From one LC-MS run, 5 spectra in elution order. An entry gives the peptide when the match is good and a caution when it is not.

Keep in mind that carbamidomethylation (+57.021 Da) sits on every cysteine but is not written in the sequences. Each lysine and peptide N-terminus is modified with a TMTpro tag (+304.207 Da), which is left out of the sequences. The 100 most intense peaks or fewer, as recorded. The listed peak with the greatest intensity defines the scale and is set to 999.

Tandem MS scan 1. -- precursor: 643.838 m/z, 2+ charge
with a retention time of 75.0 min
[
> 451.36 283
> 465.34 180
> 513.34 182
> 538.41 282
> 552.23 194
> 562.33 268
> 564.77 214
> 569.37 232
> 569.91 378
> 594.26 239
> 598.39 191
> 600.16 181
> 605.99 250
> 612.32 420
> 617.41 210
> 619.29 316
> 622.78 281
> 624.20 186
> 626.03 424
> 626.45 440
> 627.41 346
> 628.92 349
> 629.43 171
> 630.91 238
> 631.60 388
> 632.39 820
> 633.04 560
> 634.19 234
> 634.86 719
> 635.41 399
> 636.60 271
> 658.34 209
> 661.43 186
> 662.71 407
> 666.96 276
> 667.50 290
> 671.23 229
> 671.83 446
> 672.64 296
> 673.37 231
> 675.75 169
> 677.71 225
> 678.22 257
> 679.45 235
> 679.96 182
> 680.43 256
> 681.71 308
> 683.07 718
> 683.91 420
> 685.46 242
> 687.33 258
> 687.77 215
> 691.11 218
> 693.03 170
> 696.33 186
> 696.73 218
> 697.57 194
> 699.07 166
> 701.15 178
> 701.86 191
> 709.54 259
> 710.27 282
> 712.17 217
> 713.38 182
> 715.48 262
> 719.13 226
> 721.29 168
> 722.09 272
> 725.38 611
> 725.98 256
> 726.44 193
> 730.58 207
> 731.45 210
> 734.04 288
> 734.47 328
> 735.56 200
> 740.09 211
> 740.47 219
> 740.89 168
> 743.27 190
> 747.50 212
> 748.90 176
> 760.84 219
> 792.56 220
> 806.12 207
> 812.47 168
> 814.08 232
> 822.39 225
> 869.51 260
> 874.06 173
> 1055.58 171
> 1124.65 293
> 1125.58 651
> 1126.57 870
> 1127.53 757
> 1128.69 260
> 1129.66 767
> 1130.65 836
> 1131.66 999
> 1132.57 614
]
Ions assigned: y_5 (562.33), y_7 +FI (822.39), b_1 +C (465.34), b_2 +F (612.32), b_3 +I (725.38), b_4 +S (812.47), b_5 +G (869.51), b_6 +W (1055.58), b_2-H2O (594.26), parent-H2O++ (634.86)
Top candidate: CFISGWGR 75% / another sequence or form 25%

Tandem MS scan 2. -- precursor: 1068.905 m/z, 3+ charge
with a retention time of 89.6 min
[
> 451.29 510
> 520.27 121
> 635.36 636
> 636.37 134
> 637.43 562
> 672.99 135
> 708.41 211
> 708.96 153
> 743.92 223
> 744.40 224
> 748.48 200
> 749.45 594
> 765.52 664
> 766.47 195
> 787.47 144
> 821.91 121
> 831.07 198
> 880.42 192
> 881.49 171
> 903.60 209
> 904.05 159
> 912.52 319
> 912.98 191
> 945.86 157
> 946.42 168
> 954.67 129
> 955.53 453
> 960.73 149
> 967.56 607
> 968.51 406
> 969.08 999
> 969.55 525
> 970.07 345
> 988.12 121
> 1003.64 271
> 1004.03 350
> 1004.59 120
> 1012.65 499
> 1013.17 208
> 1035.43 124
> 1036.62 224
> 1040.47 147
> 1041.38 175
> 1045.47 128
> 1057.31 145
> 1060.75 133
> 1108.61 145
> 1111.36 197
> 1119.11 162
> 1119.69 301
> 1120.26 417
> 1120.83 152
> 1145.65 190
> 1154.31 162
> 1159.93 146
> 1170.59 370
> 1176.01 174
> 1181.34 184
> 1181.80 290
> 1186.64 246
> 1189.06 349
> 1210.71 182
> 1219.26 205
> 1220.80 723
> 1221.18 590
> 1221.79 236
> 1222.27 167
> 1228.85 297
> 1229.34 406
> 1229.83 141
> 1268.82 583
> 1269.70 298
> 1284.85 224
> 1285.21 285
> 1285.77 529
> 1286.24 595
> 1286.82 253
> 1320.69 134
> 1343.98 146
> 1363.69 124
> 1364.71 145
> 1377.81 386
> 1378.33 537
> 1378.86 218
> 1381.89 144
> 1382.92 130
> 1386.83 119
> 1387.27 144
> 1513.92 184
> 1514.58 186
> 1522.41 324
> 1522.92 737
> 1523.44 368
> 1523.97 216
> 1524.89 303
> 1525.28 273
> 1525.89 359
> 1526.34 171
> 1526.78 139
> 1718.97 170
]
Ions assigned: no assignments
Top candidate: no reliable match

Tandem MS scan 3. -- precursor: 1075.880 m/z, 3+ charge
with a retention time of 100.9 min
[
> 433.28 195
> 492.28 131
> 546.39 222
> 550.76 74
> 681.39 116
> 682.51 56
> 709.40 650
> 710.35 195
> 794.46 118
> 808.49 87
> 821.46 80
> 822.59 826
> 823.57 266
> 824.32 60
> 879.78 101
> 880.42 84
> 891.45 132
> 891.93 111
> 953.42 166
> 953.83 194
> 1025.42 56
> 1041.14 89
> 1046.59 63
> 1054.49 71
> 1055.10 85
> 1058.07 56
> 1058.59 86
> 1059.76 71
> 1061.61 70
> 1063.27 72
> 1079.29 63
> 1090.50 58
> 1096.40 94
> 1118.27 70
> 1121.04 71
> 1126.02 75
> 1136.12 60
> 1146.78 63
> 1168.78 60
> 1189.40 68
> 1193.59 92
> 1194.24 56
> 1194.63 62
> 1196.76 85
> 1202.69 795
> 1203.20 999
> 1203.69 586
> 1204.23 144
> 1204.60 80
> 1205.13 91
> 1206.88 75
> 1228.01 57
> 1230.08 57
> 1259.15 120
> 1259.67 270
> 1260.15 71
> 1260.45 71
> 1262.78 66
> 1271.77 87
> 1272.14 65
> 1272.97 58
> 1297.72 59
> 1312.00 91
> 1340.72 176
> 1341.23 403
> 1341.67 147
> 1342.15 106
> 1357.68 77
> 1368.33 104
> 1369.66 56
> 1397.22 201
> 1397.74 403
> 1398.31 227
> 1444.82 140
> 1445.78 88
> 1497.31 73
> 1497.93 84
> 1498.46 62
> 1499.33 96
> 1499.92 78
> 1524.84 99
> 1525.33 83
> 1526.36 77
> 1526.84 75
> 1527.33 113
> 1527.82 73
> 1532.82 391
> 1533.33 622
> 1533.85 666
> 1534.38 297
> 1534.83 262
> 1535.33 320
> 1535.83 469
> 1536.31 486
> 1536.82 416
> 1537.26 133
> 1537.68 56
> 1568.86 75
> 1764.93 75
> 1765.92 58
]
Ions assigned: y_4 (492.28), y_6 +CR (808.49), y_8++ +YE (550.76), y_15++ (891.93), y_17++ +YF (1046.59), y_20++ +PQS (1202.69), y_21++ +I (1259.15), y_22++ +Y (1340.72), y_23++ +L (1397.22), b_1 +Q (433.28), b_2 +L (546.39), b_3 +Y (709.40), b_4 +I (822.59), b_8 (1297.72), y_20-H2O++ (1193.59), b_10-NH3 (1524.84), b_17-H2O++ (1136.12), a_3 (681.39), a_4 (794.46), b_9 or b_22++ (1444.82), b_3 iso1 (710.35), b_4 iso1 (823.57)
Top candidate: QLYIPQSYFPVGTVVEYECRPGYR 98%
Mods: only the fixed ones
Calculated mass: 3224.6289 Da
Explained intensity: 29%

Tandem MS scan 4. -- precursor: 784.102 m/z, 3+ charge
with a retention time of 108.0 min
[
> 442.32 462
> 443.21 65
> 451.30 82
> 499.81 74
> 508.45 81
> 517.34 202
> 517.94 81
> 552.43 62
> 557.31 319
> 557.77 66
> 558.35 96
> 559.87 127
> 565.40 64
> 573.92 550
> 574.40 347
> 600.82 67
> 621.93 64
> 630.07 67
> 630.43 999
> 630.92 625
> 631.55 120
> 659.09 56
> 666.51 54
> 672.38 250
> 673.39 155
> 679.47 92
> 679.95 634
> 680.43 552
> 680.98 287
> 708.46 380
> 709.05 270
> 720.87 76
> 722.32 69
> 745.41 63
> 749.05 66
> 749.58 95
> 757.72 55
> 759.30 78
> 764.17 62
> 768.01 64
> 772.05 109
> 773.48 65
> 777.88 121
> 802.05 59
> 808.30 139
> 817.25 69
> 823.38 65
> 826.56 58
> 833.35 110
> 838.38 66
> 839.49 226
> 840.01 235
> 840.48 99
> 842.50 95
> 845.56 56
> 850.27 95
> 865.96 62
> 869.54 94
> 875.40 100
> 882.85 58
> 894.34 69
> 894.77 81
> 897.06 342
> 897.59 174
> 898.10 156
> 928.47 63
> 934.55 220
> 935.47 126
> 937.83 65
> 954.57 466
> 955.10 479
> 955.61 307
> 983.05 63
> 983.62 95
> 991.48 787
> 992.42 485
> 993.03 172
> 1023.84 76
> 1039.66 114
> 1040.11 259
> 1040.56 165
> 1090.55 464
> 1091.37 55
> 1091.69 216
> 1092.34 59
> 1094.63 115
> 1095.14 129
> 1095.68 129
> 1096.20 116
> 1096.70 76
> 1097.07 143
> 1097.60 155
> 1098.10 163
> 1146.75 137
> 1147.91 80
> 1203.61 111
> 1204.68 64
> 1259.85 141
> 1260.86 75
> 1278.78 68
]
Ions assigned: no assignments
Top candidate: not identified

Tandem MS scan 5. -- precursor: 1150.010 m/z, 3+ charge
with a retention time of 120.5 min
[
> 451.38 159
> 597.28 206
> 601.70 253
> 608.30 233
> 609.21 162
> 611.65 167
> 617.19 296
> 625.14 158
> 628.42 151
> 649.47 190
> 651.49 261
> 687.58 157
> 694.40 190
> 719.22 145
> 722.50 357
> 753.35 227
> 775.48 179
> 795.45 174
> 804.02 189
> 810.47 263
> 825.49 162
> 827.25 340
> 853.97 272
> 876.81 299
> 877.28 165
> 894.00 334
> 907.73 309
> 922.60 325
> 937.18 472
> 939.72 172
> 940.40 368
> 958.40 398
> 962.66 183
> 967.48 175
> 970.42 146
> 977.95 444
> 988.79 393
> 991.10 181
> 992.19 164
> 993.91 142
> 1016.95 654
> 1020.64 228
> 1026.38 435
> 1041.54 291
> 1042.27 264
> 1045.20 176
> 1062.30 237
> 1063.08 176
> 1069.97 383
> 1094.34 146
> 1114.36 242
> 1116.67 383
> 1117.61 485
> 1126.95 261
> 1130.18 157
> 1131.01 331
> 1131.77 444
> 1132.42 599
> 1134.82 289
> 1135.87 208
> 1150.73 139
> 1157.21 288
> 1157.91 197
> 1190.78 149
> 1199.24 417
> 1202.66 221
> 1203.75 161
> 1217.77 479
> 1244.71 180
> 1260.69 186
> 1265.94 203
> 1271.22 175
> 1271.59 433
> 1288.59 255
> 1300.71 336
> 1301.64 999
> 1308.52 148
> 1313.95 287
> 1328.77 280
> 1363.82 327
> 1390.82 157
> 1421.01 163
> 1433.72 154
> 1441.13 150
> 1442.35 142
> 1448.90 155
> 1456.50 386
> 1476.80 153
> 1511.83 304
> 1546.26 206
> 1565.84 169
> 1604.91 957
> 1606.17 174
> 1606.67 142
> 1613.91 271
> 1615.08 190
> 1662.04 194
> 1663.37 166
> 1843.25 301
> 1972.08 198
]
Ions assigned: no assignments
Top candidate: no reliable match

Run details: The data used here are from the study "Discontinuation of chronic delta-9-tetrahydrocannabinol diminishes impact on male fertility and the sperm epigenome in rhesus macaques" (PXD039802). The sample derives from Macaca mulatta. Adult male rhesus macaques consumed daily THC edibles with stepwise dose increases, then stopped THC; each animal served as its own control. Seminal fluid was sampled before THC, at moderate and heavy THC doses, and after discontinuation, and compared by TMT quantitative proteomics. Experimental condition: run type: fraction series; material: seminal fluid; mixed conditions: pre-THC, moderate THC, heavy THC and post-discontinuation samples plus pooled reference. Protease: trypsin. The measurements were made on Orbitrap Fusion. The fragment scans are low resolution (about ±0.5 m/z).